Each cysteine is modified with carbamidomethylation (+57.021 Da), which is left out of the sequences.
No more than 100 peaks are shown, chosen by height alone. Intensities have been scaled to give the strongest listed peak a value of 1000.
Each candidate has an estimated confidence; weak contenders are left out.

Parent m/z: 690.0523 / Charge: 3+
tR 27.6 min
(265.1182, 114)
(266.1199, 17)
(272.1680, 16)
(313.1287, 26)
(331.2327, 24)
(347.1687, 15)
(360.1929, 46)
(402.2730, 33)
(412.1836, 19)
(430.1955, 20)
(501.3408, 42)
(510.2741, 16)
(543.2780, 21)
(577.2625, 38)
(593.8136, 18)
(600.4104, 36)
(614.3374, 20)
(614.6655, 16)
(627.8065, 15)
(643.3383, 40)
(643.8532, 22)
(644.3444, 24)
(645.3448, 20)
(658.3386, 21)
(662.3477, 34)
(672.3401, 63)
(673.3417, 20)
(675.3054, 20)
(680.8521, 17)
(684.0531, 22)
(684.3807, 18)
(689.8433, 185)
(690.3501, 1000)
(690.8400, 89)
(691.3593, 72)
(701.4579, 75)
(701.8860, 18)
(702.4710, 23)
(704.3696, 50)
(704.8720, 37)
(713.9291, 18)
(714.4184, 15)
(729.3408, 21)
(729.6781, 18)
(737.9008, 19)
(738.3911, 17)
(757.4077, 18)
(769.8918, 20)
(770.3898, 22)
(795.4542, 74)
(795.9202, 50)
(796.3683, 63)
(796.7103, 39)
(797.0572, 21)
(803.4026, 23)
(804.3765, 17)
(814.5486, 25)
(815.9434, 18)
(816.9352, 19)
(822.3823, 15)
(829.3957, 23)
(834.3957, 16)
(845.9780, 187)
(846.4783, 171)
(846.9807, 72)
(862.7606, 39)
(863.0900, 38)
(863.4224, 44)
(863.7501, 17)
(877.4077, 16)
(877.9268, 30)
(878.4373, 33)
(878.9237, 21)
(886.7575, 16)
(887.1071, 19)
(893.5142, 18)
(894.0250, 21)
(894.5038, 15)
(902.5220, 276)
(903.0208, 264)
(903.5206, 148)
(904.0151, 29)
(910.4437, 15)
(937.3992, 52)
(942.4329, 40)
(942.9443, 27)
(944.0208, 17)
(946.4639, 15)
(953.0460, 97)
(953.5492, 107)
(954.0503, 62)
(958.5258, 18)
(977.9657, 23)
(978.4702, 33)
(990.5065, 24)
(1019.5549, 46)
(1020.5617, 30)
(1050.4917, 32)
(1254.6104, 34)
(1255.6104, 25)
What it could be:
* YTLTYRPSGSGALTVVALAK	confident
Molecular formula: C94H154N24O28
Theoretical neutral mass: 2067.1364 Da
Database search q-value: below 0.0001
Protein match: Uncharacterized protein (HNV28_10790, A0A7Y4MQF2)
Species: Myxococcus xanthus
Order not fixed by the main ion series: R6-A12, L18-K20
Interpreted peaks:
y3 +LAK 331.2327
y4 +A 402.2730
y5 +V 501.3408
y6 +V 600.4104
y7 +T 701.4579
y8 +L 814.5486
y15^2 713.9291
y16^2 +Y 795.4542
y17^2 +T 845.9780
y18^2 +L 902.5220
y19^2 +T 953.0460
b2 +YT 265.1182
b12 1254.6104
b12^2 627.8065
y18-H2O^2 893.5142
b3-H2O 360.1929
precursor-H2O^3 684.0531
b2+i 266.1199
y17^2+i 846.4783
y17^2+2i 846.9807
y18^2+i 903.0208
y18^2+2i 903.5206
y18^2+3i 904.0151
y19^2+i 953.5492
y19^2+2i 954.0503
b12+i 1255.6104

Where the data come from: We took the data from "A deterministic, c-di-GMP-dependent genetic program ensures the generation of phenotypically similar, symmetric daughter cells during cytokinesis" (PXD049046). Sample organism: Myxococcus xanthus. Conditions of this sample: material: cells; treatment: biotin 100 µM and cephalexin 35 µg/ml; time: 4 h; medium: 1% CTT liquid medium; extract: streptavidin enrichment of biotinylated proteins, on-bead tryptic digest. Digestion enzyme: trypsin. The instrument in this experiment was Orbitrap Exploris 480; ions were fragmented by HCD.